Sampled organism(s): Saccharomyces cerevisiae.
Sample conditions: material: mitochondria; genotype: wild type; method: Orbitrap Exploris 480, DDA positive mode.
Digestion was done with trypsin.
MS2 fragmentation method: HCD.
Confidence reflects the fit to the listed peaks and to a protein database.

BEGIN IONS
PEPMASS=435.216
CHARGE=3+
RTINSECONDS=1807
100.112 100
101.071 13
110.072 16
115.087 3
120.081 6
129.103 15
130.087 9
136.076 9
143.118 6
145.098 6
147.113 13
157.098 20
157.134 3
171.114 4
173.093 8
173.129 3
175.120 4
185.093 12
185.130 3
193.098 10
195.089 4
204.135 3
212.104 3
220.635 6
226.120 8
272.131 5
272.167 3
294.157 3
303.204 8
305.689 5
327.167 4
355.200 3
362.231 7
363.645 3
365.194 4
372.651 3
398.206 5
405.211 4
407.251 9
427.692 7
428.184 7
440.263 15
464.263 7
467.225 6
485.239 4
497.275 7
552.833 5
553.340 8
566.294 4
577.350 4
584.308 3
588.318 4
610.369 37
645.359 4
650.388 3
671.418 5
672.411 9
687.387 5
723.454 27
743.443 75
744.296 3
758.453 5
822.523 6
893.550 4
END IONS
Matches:
- TDGHFDLINSGK, 90%
Formula: C56H86N16O20 | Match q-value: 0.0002 | From protein: Required for respiratory growth protein 7, mitochondrial (RRG7, Q08774) | Position in protein: 194-205 | Measured neutral mass: 1302.626 Da
Assigned peaks: 110.072: imm. H; 120.081: imm. F; 129.103: y1-18; 130.087: y1-17; 147.113: y1; 204.135: y2; 365.194: y7-17^2+; 405.211: y4